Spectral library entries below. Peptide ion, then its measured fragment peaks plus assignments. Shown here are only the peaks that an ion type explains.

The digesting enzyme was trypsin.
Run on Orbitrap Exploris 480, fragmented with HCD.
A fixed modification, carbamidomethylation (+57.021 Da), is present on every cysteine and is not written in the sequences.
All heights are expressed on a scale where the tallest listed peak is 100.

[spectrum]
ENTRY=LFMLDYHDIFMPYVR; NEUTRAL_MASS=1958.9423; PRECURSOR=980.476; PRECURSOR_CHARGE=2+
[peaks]
[110.071, 17] <imm. H>;
[120.081, 27] <imm. F>;
[136.075, 14] <imm. Y>;
[175.118, 30] <y1>;
[233.164, 42] <a2>;
[261.159, 95] <b2>;
[360.158, 23] <internal MLD>;
[392.200, 24] <b3>;
[416.155, 18] <internal DYH>;
[534.302, 67] <y4>;
[589.292, 16] <y9^2>;
[620.308, 12] <b5>;
[665.345, 25] <y5>;
[670.826, 11] <y10^2>;
[784.883, 10] <y12^2>;
[812.412, 61] <y6>;
[850.398, 35] <y13^2>;
[923.938, 14] <y14^2>;
[925.493, 48] <y7>;
[971.968, 15] <prec-NH3^2>;
[1035.454, 27] <b8>;
[1040.522, 94] <y8>;
[1148.541, 15] <b9>;
[1177.581, 100] <y9>;
[1295.598, 20] <b10>;
[1340.641, 51] <y10>;
[1455.668, 64] <y11>;
[1568.751, 27] <y12>;
[1699.790, 21] <y13>
Match probability: 0.99

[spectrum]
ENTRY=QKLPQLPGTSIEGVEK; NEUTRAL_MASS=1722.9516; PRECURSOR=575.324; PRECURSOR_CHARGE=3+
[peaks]
[120.081, 100] <b2-H2O^2>;
[129.102, 88] <y1-H2O>;
[130.086, 22] <y1-NH3>;
[147.113, 52] <y1>;
[239.149, 14] <b2-H2O>;
[240.133, 26] <b2-NH3>;
[276.156, 20] <y2>;
[339.202, 36] <internal LPQ>;
[370.243, 23] <b3>;
[432.246, 30] <y4>;
[499.761, 24] <y10-H2O^2>;
[508.765, 54] <y10^2>;
[561.287, 43] <y5>;
[577.346, 20] <b5-H2O>;
[578.328, 25] <b5-NH3>;
[595.355, 41] <b5>;
[674.375, 33] <y6>;
[691.409, 28] <b6-NH3>;
[708.440, 26] <b6>;
[761.401, 35] <y7>;
[862.442, 25] <y8>;
[901.458, 18] <y9-H2O>;
[919.472, 54] <y9>;
[1016.521, 98] <y10>
Match probability: 0.99

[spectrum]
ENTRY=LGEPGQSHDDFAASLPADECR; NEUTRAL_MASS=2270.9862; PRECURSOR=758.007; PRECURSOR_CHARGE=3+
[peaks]
[110.071, 4] <imm. H>;
[120.081, 9] <imm. F>;
[127.086, 3] <internal PG-CO>;
[133.043, 2] <imm. C(cam)>;
[141.102, 4] <internal PA-CO>;
[143.118, 3] <a2>;
[155.081, 3] <internal PG>;
[159.076, 2] <internal AS>;
[169.096, 2] <internal PA>;
[171.112, 12] <b2>;
[175.118, 5] <y1>;
[187.071, 4] <internal GE>;
[212.103, 3] <internal AAS-H2O>;
[230.113, 1] <internal AAS>;
[272.160, 2] <a3>;
[283.140, 3] <internal PGQ>;
[284.124, 2] <internal GEP>;
[300.155, 7] <b3>;
[318.121, 1] <y2-NH3>;
[335.149, 7] <y2>;
[374.157, 25] <y6^2>;
[430.699, 2] <y7^2>;
[464.191, 9] <y3>;
[579.218, 7] <y4>;
[592.253, 3] <b11^2>;
[622.255, 2] <internal PGQSHD>;
[627.771, 4] <b12^2>;
[650.255, 10] <y5>;
[663.289, 2] <b13^2>;
[697.799, 5] <b14-H2O^2>;
[706.806, 3] <b14^2>;
[729.299, 1] <y6-H2O>;
[730.279, 4] <y6-NH3>;
[747.307, 100] <y6>;
[860.390, 6] <y7>;
[901.377, 1] <y16-NH3^2>;
[947.423, 14] <y8>;
[986.925, 9] <y18^2>;
[1018.459, 7] <y9>;
[1036.432, 2] <b10>;
[1089.493, 2] <y10>;
[1183.496, 3] <b11>;
[1226.533, 2] <a12>;
[1236.555, 2] <y11>;
[1254.539, 3] <b12>;
[1325.568, 2] <b13>;
[1326.572, 3] <b13 13C>;
[1394.592, 6] <b14-H2O>;
[1412.602, 3] <b14>;
[1507.674, 2] <b15-H2O>;
[1525.677, 1] <b15>
Match probability: 0.90

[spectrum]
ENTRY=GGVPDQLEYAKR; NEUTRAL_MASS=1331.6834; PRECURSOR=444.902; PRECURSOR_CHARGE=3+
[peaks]
[115.050, 12] <b2>;
[136.076, 81] <imm. Y>;
[158.093, 8] <y1-NH3>;
[175.119, 82] <y1>;
[186.124, 19] <a3>;
[214.118, 25] <b3>;
[269.161, 20] <y4^2>;
[303.213, 19] <y2>;
[341.145, 69] <internal PDQ>;
[373.864, 83] <y9^3>;
[374.250, 30] <y3>;
[390.225, 7] <y6^2>;
[454.254, 15] <y7^2>;
[511.766, 58] <y8^2>;
[537.314, 75] <y4>;
[551.286, 8] <y9-H2O^2>;
[551.781, 14] <y9-NH3^2>;
[560.293, 100] <y9^2>;
[583.275, 14] <internal PDQLE>;
[648.347, 9] <y5-H2O>;
[666.357, 88] <y5>;
[779.441, 83] <y6>;
[890.472, 22] <y7-NH3>;
[907.498, 58] <y7>;
[1005.507, 9] <y8-NH3>;
[1022.525, 83] <y8>
Match probability: 0.99